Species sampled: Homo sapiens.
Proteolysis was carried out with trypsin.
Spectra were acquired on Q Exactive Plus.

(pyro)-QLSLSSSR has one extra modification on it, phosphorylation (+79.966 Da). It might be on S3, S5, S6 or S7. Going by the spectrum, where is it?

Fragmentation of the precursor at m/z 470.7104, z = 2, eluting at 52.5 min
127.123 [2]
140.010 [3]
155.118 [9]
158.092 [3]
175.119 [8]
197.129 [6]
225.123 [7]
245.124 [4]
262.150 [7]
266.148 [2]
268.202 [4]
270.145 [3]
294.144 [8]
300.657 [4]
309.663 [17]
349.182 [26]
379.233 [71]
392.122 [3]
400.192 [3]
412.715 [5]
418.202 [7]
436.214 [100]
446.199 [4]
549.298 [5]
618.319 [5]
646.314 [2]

On the basis of b3 at 392.122, y4 at 436.214 and y5 at 549.298, the site that fits is S3, not S5. It is S3, and not S6, that fits y3 at 349.182, y4 at 436.214 and y5 at 549.298. What is seen for y2 at 262.150, y3 at 349.182 and y4 at 436.214 fits S3 and does not fit S7. Position of the modification: S3. Written out: (pyro)-QLS(ph)LSSSR.

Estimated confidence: 99%
Interpreted peaks: 158.092 is y1-NH3 | 175.119 is y1 | 197.129 is a2 | 225.123 is b2 | 245.124 is y2-NH3 | 262.150 is y2 | 266.148 is y5-H2O 2+ | 294.144 is b3-H3PO4 | 309.663 is y6-H3PO4 2+ | 349.182 is y3 | 392.122 is b3 | 418.202 is y4-H2O | 436.214 is y4 | 549.298 is y5 | 618.319 is y6-H3PO4